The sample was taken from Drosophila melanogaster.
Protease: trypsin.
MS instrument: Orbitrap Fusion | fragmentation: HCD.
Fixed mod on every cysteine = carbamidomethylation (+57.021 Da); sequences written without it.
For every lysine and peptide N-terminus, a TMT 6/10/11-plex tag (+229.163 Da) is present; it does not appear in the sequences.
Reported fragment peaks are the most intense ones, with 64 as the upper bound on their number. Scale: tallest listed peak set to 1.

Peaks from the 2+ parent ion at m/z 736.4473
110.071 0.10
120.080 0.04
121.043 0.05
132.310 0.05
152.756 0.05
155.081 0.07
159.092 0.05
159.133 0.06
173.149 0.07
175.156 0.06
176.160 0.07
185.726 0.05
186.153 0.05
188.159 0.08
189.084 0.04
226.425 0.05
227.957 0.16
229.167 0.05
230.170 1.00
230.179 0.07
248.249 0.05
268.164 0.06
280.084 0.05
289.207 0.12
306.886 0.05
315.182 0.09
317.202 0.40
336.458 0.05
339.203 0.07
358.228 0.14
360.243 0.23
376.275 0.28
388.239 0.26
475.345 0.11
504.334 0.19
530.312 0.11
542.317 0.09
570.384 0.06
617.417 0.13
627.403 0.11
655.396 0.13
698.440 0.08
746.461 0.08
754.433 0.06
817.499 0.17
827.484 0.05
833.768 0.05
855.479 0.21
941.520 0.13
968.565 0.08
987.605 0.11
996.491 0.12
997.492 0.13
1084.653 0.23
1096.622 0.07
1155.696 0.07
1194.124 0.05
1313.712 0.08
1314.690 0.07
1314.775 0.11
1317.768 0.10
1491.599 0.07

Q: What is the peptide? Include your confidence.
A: SAPGLAEIQK (very strong, 99%)

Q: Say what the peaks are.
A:
- 155.081: int(PG)
- 230.170: cleaved tag
- 268.164: int(PGL)
- 289.207: a1
- 317.202: b1
- 339.203: int(APGL)
- 360.243: a2
- 376.275: y1
- 388.239: b2
- 504.334: y2
- 542.317: b4
- 617.417: y3
- 627.403: a5
- 655.396: b5
- 746.461: y4
- 817.499: y5
- 827.484: a7
- 855.479: b7
- 968.565: b8
- 987.605: y7
- 1084.653: y8
- 1096.622: b9
- 1155.696: y9

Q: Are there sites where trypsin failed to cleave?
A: There are none.

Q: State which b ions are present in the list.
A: b1, b2, b4, b5, b7, b8 and b9.